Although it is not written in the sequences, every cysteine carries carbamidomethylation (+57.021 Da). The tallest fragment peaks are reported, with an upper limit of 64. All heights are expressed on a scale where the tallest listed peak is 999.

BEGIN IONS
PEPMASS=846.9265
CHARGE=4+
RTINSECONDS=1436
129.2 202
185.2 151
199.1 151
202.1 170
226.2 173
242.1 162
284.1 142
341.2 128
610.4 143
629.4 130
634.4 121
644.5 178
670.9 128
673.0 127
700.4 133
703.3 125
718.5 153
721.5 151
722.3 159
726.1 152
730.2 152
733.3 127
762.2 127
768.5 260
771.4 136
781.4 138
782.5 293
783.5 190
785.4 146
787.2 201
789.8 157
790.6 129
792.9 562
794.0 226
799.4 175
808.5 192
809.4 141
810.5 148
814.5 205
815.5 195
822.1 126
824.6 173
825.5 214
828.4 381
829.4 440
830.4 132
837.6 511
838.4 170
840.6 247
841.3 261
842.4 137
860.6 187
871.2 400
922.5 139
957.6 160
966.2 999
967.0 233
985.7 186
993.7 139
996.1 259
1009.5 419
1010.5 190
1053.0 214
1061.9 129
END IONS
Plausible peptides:
1) SNPTPKPTVSPSSSSPNALVAQGSHSSTNSPVHK, probability 99%
Modified residues: none
Formula: C142H230N44O52
Calculated monoisotopic mass: 3383.6706 Da
Explained intensity: 30%
Backbone bonds with an ion: 10 of 33
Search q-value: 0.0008
Observed mass: 3383.677 Da
Residues whose order the peaks leave open: S1-N2, P3-P7, T8-V9, P11-S13, P16-L19, V20-S27, N29-V32, H33-K34
Peak annotations:
966.2  y19 2+
792.9  y24 3+
1009.5  b10 or y20 2+
782.5  y7
768.5  y15 2+
1053.0  y21 2+
129.2  y1-H2O
783.5  y7 M+1
202.1  b2
722.3  b7
185.2  b2-NH3
284.1  y2
922.5  b9
341.2  y6 2+

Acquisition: Synthetic tryptic peptide pools, 1 h LC gradient, Orbitrap Fusion Lumos, DDA with HCD, ion trap CID, ETD fragmentation methods. Fragmentation type: HCD. Fragment masses are of low resolution, good to about 0.5 m/z. The peptides are synthetic standards.